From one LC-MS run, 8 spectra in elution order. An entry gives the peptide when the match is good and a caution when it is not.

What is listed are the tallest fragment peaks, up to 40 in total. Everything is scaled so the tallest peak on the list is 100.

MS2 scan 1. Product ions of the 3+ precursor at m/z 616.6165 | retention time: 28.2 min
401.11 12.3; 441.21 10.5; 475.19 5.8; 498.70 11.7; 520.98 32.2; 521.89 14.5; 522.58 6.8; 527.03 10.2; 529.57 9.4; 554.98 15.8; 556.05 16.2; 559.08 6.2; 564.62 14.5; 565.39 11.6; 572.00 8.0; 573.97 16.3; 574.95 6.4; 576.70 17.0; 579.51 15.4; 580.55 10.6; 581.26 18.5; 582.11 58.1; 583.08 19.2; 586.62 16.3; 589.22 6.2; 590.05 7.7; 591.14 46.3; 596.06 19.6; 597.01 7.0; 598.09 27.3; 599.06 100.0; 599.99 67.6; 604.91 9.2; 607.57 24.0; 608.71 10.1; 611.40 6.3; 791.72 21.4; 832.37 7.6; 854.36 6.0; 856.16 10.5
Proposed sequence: HELQANC(cam)YEEVKD(cam)R 0.20; or HELQANC(cam)YEEVK(cam)DR 0.15
These differ only in where the modification sits.
Fragment ions (top candidate): y3 475.19, y7 2+ 498.70, y12 2+ 791.72, y6 832.37, y13 2+ 856.16

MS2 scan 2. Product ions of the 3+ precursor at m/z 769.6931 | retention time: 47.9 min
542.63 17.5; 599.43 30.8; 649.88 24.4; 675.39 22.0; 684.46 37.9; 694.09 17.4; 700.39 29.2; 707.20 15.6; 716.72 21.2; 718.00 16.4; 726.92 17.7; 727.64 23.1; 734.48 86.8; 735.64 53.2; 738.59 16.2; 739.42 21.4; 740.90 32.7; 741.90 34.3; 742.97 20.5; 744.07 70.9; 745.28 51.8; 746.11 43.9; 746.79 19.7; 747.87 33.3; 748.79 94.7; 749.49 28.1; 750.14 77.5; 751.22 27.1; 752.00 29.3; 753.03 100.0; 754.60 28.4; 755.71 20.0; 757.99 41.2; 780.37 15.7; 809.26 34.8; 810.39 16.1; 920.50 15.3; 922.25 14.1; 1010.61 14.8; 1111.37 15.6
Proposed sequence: (cam)-FQSSHHSTDITSLDQYVER 0.25; or FQSSHH(cam)STDITSLDQYVER 0.05; or FQSSH(cam)HSTDITSLDQYVER 0.05
These differ only in where the modification sits.
Fragment ions (top candidate): b9 2+ 542.63, b10 2+ 599.43, b11 2+ 649.88, b12-H2O 2+ 684.46, b13 2+ 750.14, y6 809.26, y6 isotope 810.39, y7 922.25

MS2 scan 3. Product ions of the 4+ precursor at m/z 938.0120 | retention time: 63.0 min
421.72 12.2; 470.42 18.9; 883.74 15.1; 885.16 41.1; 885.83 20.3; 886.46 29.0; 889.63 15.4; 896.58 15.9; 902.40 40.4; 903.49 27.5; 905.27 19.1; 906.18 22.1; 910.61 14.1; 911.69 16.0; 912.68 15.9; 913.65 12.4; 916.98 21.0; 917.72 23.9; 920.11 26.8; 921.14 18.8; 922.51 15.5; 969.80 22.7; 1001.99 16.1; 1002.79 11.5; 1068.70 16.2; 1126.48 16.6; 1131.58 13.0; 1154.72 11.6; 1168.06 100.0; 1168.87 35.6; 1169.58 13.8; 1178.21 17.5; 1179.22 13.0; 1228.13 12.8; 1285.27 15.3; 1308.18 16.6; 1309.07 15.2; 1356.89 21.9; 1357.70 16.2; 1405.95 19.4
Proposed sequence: RLSPPPPPPPPPGPLPTFAPVINAEPQRPLEQESK via the M+1 peak 0.50
Fragment ions: b8 2+ 421.72, b9 2+ 470.42, b9-NH3 or b18 2+ 922.51, y27 3+ 969.80, y28 3+ 1001.99, y19-H2O 2+ 1068.70, y20 2+ 1126.48, y32 3+ 1131.58, b23 2+ 1169.58, y24 2+ 1308.18, y25 2+ 1356.89

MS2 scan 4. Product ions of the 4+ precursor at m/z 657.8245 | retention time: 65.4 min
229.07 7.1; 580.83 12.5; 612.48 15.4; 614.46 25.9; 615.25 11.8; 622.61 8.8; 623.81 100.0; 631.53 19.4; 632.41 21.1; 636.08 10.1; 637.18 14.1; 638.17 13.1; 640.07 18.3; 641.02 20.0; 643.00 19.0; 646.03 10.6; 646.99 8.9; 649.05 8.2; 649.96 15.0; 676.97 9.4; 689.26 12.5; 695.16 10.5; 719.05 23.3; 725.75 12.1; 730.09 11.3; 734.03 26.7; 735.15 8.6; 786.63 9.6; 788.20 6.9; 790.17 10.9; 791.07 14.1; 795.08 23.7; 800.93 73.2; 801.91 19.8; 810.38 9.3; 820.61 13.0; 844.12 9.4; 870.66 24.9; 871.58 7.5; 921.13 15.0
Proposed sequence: VEDMAELTC(cam)LNEASVLH(cam)NLKER 0.25; or VEDMAELTC(cam)LNEASVLHNLKE(cam)R 0.05; or VEDMAELTC(cam)LNEASVLHNLK(cam)ER 0.05
These differ only in where the modification sits.
Fragment ions (top candidate): b2 229.07, y14 3+ 580.83, y10 2+ 612.48, y15 3+ 614.46, y11 2+ 676.97, y18 3+ 719.05, y12 2+ 734.03, b7 788.20, y20 3+ 800.93, y14 2+ 870.66, y15 2+ 921.13

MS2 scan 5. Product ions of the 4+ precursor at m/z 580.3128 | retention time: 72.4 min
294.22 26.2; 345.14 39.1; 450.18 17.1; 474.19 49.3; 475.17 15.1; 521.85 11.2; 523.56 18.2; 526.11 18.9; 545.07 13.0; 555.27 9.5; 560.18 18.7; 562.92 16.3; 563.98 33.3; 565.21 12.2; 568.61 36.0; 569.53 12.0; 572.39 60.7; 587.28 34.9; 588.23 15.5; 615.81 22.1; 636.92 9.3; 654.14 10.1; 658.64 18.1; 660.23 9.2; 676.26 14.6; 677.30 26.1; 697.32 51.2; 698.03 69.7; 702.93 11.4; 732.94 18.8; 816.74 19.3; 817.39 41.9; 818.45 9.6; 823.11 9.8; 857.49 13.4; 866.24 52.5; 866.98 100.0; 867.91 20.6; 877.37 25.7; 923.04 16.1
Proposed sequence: LDPHLVLDQLR(cit)C(cam)NGVLEGIR 0.20; or LDPHLVLDQLRC(cam)N(deam)GVLEGIR 0.15
These differ only in where the modification sits.
Fragment ions (top candidate): y5 2+ 294.22, y3 345.14, y4 474.19, y4 isotope 475.17, b13 3+ 526.11, b14 3+ 545.07, b10-H2O 2+ 563.98, y5 587.28, y5 isotope 588.23, b16 3+ 615.81, y18 3+ 697.32, b14 2+ 817.39, y8 857.49, b15 2+ 866.24, b16 2+ 923.04

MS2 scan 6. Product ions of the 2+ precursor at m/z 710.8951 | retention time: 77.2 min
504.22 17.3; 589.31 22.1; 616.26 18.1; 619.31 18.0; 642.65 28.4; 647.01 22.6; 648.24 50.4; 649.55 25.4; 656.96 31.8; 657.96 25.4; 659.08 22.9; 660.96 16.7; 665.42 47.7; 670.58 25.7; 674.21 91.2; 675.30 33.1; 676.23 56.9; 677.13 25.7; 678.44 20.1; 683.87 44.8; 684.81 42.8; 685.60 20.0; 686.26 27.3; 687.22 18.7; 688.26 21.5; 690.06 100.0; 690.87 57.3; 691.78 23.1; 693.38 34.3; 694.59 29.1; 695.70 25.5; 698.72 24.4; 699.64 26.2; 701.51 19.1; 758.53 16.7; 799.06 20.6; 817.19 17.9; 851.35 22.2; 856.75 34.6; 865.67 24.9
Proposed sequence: no confident match

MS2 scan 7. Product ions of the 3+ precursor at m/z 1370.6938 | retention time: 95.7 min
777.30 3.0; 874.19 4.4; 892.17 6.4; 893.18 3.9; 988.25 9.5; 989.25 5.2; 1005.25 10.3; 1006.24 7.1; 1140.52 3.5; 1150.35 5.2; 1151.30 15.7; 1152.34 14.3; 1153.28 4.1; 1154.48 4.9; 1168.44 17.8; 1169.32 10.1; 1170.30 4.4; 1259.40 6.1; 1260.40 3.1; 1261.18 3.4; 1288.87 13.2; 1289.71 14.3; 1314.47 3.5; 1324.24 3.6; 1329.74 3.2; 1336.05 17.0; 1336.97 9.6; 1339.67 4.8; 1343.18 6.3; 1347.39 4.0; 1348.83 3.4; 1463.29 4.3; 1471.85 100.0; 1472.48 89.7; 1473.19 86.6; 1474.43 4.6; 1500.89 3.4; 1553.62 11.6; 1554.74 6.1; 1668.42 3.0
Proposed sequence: (cam)-SDLFQEDLYPPTAGPDPALTAEEWLGGRDAGPLLISLK 0.25
Fragment ions: b6 777.30, b7-H2O 874.19, b7 892.17, b7 isotope 893.18, b8-NH3 988.25, b8-NH3 isotope 989.25, b8 1005.25, b8 isotope 1006.24, b9-H2O 1150.35, b9-NH3 1151.30, b9-NH3 isotope 1152.34, b9 1168.44, b9 isotope 1169.32, y25 2+ 1288.87, y26 2+ 1324.24, y29 2+ 1471.85, y30 2+ 1553.62

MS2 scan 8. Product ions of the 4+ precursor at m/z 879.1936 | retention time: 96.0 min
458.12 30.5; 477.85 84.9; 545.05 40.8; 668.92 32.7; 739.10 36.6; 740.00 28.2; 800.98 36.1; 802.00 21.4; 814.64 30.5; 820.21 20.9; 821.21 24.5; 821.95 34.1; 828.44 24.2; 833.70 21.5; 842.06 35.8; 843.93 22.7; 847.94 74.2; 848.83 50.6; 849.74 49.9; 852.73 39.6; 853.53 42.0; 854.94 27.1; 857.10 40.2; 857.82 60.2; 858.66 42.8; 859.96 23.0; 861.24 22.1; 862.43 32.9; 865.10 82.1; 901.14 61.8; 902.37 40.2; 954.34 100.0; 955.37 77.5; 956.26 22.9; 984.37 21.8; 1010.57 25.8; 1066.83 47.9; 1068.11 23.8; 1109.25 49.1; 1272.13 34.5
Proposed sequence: unassigned

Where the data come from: Enzyme: trypsin. Fragmentation technique: CID. MS2 resolution: low (0.5 m/z tolerance).